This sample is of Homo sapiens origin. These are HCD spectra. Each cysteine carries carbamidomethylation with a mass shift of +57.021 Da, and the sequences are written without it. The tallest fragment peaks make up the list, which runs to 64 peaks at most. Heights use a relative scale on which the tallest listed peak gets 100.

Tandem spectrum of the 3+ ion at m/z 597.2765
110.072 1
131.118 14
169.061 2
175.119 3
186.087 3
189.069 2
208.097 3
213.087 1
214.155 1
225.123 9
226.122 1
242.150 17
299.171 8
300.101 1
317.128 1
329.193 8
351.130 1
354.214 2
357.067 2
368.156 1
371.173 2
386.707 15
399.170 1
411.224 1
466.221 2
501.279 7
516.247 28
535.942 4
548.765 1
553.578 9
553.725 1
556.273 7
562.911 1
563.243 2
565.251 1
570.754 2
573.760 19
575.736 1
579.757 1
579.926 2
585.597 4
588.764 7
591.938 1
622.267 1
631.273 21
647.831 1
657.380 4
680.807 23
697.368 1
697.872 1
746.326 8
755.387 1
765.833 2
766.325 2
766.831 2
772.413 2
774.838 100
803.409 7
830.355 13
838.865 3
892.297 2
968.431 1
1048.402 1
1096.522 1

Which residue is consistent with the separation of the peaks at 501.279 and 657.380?
The interval measures 156.101 and matches arginine (R), residue mass 156.101.

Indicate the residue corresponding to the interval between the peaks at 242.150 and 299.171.
Measured gap 57.021 versus residue mass 57.021: a match to glycine (G).

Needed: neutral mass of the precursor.
1788.808 Da = 3 × (m/z − 1.00728).

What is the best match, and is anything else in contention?
LQGMVDDGSDDRPAGTR - 99%

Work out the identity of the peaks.
* 175.119 = y1
* 186.087 = int QG
* 189.069 = int GM
* 214.155 = a2
* 225.123 = b2-17
* 242.150 = b2
* 299.171 = b3
* 317.128 = int QGM
* 329.193 = y6^2+
* 386.707 = y7^2+
* 501.279 = y5
* 516.247 = y10^2+
* 565.251 = y11-17^2+
* 573.760 = y11^2+
* 622.267 = y12-18^2+
* 631.273 = y12^2+
* 657.380 = y6
* 680.807 = y13^2+
* 746.326 = y14^2+
* 755.387 = y7-17
* 765.833 = y15-18^2+
* 766.325 = y15-17^2+
* 766.831 = y15-17^2+ iso1
* 772.413 = y7
* 774.838 = y15^2+
* 830.355 = y16-17^2+
* 838.865 = y16^2+

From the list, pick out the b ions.
b2 and b3.

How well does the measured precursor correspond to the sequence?
A theoretical m/z of 597.2760 puts the error at +0.9 ppm.

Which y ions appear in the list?
y1, y5, y6, y7, y10, y11, y12, y13, y14, y15 and y16.

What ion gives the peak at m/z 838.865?
The ion y16^2+ gives the peak at m/z 838.865; it corresponds to the last 16 residues (QGMVDDGSDDRPAGTR), charge 2+.